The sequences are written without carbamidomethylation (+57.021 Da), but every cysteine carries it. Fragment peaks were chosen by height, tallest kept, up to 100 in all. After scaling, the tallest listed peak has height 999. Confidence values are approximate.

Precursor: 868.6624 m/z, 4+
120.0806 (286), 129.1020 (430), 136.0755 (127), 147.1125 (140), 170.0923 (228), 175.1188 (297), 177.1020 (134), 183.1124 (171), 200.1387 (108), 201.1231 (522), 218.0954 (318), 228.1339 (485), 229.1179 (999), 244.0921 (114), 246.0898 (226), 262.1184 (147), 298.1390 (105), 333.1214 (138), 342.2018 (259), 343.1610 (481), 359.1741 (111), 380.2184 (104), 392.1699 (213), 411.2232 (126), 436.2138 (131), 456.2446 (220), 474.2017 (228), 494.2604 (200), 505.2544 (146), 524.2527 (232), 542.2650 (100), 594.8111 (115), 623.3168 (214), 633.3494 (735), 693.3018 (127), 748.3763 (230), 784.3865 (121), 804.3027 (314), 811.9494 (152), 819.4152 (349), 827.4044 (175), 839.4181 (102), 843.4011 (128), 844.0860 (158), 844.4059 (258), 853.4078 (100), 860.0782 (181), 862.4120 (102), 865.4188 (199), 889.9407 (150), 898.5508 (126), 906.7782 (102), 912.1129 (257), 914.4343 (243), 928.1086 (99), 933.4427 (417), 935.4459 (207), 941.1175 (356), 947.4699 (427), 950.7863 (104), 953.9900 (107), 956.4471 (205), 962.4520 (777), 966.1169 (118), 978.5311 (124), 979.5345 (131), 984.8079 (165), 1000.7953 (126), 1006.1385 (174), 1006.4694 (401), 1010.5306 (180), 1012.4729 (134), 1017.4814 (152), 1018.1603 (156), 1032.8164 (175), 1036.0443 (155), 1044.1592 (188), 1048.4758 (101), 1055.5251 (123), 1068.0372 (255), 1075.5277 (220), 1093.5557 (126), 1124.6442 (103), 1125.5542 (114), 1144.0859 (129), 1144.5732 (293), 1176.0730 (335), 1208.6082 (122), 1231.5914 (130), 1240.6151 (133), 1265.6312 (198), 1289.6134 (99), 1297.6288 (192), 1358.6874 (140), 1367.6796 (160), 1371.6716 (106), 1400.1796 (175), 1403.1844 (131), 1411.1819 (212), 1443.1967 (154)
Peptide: IDINMSGFNETDDLKRAESM(ox)LQQADKLGCR (99%)
Monoisotopic mass: 3470.6228 Da
Error: -0.7 ppm
Intensity explained: 59%
Source protein: Plastin-3 (PLS3, P13797)
Organism: Homo sapiens
Observed mass: 3470.620 Da
Order taken from the database: I1-D2, R16-M20, G28-C29
Peak identities: 120.0806 (Imm-F), 175.1188 (y1), 200.1387 (IN-28 internal), 201.1231 (a2), 218.0954 (NM-28 internal), 228.1339 (IN internal), 229.1179 (b2), 244.0921 (NE internal), 246.0898 (NM internal), 262.1184 (FN internal), 333.1214 (NMS internal), 342.2018 (b3), 343.1610 (DIN internal), 359.1741 (INM internal), 392.1699 (y3), 456.2446 (b4), 474.2017 (DINM internal), 505.2544 (y4), 594.8111 (y10(2+)), 633.3494 (y5), 748.3763 (y6), 784.3865 (y20(3+)), 819.4152 (y7), 827.4044 (y21(3+)), 865.4188 (y22(3+)), 889.9407 (y15(2+)), 914.4343 (y23(3+)), 933.4427 (y24(3+)), 947.4699 (y8), 953.9900 (y16(2+)), 962.4520 (y25(3+)), 978.5311 (y17-64(2+)), 1006.1385 (y26(3+)), 1006.4694 (y26(3+) 13C), 1010.5306 (y17(2+)), 1036.0443 (y18-64(2+)), 1044.1592 (y27(3+)), 1068.0372 (y18(2+)), 1075.5277 (y9), 1093.5557 (y19-64(2+)), 1125.5542 (y19(2+)), 1176.0730 (y20(2+)), 1231.5914 (y21-18(2+)), 1297.6288 (y22(2+)), 1358.6874 (y12-64), 1411.1819 (y25-64(2+)), 1443.1967 (y25(2+))

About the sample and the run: The analysed material came from Homo sapiens. Experimental condition: clinical group: histologically normal; time: fetal; material: heart; extract: basic reversed-phase peptide fractionation; method: basic reversed-phase fractionation, LTQ Orbitrap Elite; fraction: 12. Peptides were generated by digestion with trypsin. Note that fragmentation was by HCD.